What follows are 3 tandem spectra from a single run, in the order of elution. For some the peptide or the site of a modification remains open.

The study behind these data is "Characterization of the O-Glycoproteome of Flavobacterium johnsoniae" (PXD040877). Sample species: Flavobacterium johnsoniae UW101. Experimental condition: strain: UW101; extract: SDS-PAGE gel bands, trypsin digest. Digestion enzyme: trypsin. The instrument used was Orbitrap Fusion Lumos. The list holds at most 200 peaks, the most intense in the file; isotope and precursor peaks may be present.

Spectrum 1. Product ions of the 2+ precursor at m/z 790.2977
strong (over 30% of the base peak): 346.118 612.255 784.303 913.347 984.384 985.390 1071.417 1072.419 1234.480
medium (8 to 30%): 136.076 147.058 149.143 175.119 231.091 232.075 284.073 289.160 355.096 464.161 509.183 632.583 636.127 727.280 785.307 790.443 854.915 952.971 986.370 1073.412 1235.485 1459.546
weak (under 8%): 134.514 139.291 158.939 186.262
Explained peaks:
175.119: y1
289.160: y2
612.255: y4
727.280: y5
784.303: y6
913.347: y7
984.384: y8
1071.417: y9
1234.480: y10
232.075: b2
346.118: b3
509.183: b4
147.058: a1
136.076: imm(Y)
785.307: y6 M+1
985.390: y8 M+1
1072.419: y9 M+1
1235.485: y10 M+1
Sequence: C(pam)GNYSAEGDC(cam)YNR
Confidence: 75%

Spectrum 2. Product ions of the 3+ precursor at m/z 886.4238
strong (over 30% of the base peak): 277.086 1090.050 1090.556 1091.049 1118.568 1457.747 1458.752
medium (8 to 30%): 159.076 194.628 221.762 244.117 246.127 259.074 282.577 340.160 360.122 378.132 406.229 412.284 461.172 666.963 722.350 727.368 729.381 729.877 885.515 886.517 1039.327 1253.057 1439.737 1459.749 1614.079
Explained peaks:
1118.568: y10
1457.747: y13
729.381: y13(2+)
1090.050: y20(2+)
277.086: b2
378.132: b3
1439.737: y13-H2O
259.074: b2-H2O
360.122: b3-H2O
461.172: b4-H2O
340.160: internal PNQ
729.877: y13(2+) M+1
1090.556: y20(2+) M+1
1091.049: y20(2+) M+2
1458.752: y13 M+1
1459.749: y13 M+2
Sequence: M(ox)ETTPN(deam)GPNQIPEIGSLKNEEDVK
Confidence: 50%
Other candidates: M(ox)ETTPNGPN(deam)QIPEIGSLKNEEDVK, probability 10%

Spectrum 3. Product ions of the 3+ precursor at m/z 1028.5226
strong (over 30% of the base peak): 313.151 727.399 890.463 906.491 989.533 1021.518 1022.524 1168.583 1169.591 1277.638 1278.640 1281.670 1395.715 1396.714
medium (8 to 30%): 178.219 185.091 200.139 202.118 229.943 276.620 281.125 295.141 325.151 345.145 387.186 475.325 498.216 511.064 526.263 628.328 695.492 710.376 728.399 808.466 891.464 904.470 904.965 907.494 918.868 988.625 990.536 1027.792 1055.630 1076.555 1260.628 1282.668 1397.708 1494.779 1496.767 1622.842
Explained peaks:
475.325: y4
906.491: y8
1021.518: y9
1168.583: y10
1281.670: y11
1395.715: y12
1494.779: y13
1622.842: y14
387.186: b3
628.328: b5
727.399: b6
890.463: b7
989.533: b8
1076.555: b9
1277.638: b11
185.091: b3-H2O(2+)
498.216: b4-NH3
710.376: b6-NH3
295.141: internal PSQ-H2O
313.151: internal PSQ
526.263: internal PSQVN
728.399: b6 M+1
891.464: b7 M+1
907.494: y8 M+1
990.536: b8 M+1
1022.524: y9 M+1
1169.591: y10 M+1
1278.640: b11 M+1
1282.668: y11 M+1
1396.714: y12 M+1
1397.708: y12 M+2
Sequence: (ac)-KTDQLVYVSSNPSQVNIFDSNTESLKK
Confidence: 90%
Modifications: acetylation on the N-terminus | Calculated mass: 3082.5459 Da | Explained intensity: 77% | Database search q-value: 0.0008 | Residues whose order the peaks leave open: K1-D3, Q4-L5, S10-N11, P12-S13, S20-E23, S24-K27